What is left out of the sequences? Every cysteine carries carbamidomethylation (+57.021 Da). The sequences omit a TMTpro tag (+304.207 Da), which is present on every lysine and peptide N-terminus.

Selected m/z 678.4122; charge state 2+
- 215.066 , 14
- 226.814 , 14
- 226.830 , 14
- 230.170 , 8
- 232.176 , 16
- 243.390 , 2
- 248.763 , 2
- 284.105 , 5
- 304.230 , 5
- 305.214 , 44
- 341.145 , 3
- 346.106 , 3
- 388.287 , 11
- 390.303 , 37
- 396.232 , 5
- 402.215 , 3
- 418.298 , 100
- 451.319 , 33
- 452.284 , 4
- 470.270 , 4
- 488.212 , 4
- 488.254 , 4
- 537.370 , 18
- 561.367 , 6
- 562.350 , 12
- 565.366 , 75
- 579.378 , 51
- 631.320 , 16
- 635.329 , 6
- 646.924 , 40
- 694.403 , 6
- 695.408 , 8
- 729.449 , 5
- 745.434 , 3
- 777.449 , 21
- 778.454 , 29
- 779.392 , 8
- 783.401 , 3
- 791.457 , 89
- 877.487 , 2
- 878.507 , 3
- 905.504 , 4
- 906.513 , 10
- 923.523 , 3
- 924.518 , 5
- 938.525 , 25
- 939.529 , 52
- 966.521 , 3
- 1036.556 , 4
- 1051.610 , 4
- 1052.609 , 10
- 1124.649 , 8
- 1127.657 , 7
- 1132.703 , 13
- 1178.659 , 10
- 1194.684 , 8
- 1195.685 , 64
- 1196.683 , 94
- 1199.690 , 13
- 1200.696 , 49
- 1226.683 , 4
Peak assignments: y1 at 451.319, y3 at 565.366, y6 at 938.525, b1 at 418.298, b3 at 694.403, b4 at 791.457, b6 at 905.504, a1 at 390.303, tag ion at 305.214
Candidates:
1) LEFPGGK	40%
2) something unlisted	60%
Measured neutral mass: 1354.810 Da

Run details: Digestion was done with trypsin. Instrument: Orbitrap Fusion Lumos.